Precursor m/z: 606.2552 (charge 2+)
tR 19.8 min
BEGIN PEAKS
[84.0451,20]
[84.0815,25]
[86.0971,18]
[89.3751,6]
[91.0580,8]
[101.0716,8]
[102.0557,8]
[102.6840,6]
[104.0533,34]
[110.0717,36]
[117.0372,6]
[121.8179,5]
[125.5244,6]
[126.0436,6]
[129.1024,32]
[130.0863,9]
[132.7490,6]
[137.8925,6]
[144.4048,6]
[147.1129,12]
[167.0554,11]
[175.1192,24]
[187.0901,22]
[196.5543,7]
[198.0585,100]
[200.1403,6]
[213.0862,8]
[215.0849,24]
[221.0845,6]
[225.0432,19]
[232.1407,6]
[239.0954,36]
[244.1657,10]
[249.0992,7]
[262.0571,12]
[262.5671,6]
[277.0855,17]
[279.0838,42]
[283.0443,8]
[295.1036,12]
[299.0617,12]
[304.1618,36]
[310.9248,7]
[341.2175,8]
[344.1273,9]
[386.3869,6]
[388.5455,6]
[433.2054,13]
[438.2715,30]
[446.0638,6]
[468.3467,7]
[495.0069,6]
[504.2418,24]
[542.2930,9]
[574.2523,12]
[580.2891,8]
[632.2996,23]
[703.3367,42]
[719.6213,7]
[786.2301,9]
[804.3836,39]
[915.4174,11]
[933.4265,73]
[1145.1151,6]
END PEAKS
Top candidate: MM[+15.9949]ETAQAEER
Assignment confidence: 70%
Close rivals: M[+15.9949]METAQAEER (confidence 25%)
Localization is not certain.
Precursor neutral mass: 1210.496 Da
Peaks accounted for under the best match: immonium E-18 (84.05); immonium Q (101.07); immonium E (102.06); immonium M (104.05); y1 (175.12); b2-64 (215.08); b2 (279.08); y2 (304.16); b3-64 (344.13); y3 (433.21); y4 (504.24); precursor-64^2 (574.25); y5 (632.30); y6 (703.34); y7 (804.38); y8-18 (915.42); y8 (933.43)

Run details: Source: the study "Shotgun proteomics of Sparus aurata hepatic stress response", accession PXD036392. Biological source: Sparus aurata. Recorded for this sample: material: liver; trial: net handling; time: 45 days. Enzymatic digestion was performed using trypsin. The mass spectrometer used for acquisition was Q Exactive.